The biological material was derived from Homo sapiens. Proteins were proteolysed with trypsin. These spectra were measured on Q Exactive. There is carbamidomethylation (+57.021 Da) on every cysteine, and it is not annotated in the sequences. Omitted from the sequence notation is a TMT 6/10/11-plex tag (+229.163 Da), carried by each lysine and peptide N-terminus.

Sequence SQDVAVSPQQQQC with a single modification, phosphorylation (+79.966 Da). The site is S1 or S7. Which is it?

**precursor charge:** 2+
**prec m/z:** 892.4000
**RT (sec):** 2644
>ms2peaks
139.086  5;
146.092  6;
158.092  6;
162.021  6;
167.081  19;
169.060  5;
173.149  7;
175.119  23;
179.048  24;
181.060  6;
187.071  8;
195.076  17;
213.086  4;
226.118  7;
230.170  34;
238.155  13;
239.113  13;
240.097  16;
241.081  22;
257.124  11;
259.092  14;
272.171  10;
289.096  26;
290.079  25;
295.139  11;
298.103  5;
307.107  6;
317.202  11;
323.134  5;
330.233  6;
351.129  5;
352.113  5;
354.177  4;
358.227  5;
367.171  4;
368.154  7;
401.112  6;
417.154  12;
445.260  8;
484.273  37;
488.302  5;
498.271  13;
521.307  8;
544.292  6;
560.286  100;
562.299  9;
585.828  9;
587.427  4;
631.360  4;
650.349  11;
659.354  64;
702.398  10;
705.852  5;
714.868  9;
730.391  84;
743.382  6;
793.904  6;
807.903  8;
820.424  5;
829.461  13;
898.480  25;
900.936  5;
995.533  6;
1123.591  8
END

Ion evidence (b3 at 560.286, b4 at 659.354 and b5 at 730.391) fits S7, not S1. The modification resides on S7; written in full, SQDVAVS[Phospho]PQQQQC.

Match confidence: 0.99
Annotation: 179.048 y1; 307.107 y2; 317.202 b1; 445.260 b2; 560.286 b3; 659.354 b4; 730.391 b5; 829.461 b6; 289.096 y2-H2O; 290.079 y2-NH3; 417.154 y3-H2O; 898.480 b7-H3PO4; 995.533 b8-H3PO4; 1123.591 b9-H3PO4; 631.360 a4; 702.398 a5; 226.118 int(PQ); 257.124 int(QQ); 354.177 int(PQQ); 230.170 intact tag